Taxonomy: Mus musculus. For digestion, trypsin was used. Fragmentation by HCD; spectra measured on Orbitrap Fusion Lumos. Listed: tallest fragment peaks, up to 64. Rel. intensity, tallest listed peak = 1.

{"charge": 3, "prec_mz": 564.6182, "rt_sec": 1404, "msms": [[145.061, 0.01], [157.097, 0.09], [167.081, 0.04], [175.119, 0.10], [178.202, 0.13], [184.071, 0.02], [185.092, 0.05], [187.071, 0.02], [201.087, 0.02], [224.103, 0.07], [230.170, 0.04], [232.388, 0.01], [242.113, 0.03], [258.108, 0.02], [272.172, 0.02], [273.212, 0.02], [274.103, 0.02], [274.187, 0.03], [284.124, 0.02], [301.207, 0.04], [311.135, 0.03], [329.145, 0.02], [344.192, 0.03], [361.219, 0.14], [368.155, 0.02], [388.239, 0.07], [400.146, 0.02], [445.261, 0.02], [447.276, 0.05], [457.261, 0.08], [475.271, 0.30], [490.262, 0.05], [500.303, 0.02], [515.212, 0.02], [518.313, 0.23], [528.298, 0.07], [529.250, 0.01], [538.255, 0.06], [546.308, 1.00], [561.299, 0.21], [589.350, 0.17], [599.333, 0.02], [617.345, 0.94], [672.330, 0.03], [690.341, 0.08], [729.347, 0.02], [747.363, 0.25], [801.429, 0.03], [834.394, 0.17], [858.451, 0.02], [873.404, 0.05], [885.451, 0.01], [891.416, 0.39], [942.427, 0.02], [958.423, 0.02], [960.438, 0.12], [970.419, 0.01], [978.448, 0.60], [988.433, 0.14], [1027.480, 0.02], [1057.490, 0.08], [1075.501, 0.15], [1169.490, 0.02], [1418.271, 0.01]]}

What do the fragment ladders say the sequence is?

The precursor m/z of 564.6182 at charge 3+ translates to a neutral mass of 1690.833 Da.

y series, C-terminal end first, starting from the mass of water plus a proton (19.018):
y1 175.119: +156.101 = R
y2 274.187: +99.068 = V
y3 361.219: +87.032 = S
y4 490.262: +129.043 = E
y5 561.299: +71.037 = A
y6 690.341: +129.042 = E
y7 747.363: +57.022 = G
y8 834.394: +87.031 = S
y9 891.416: +57.022 = G
y10 978.448: +87.032 = S
y11 1075.501: +97.053 = P
End of the y ladder to MH+: 616.34 = a gap, left open

Starting from a proton (1.007), the b series reads from the N-terminus:
b1 301.207: +300.200 = A with the terminal +229.16
b2 388.239: +87.032 = S
b3 475.271: +87.032 = S
b4 546.308: +71.037 = A
b5 617.345: +71.037 = A
b7 801.429: +184.084 = perhaps P + S (order unknown)
b8 858.451: +57.022 = G

Answer: the peptide is (tmt)-ASSAAPSGSGEAESVR, with calculated mass 1690.832 Da.

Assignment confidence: 0.99
Fragment ions:
b4 546.308
b5 617.345
y10 978.448
y9 891.416
b3 475.271
y7 747.363
a4 518.313
y5 561.299
a5 589.350
y8 834.394
y11 1075.501
y3 361.219
y10-H2O 960.438
y1 175.119
internal-PS-CO 157.097
b3-H2O 457.261
y11-H2O 1057.490
y6 690.341
internal-PSG-H2O 224.103
b2 388.239
b4-H2O 528.298
y11^2 538.255
y4 490.262
y9-H2O 873.404
internal-PS 185.092
a3 447.276
tag ion 230.170
internal-PS-H2O 167.081
b1 301.207
b7 801.429
y6-H2O 672.330
internal-PSG 242.113
y2 274.187
y3-NH3 344.192
b8 858.451
internal-EA 201.087
b5-H2O 599.333
internal-SGE 274.103
internal-PSGS 329.145
internal-PSGSGE 515.212
internal-GE 187.071
internal-GEA 258.108
a1 273.212
y7-H2O 729.347
internal-SG 145.061
y11-H2O^2 529.250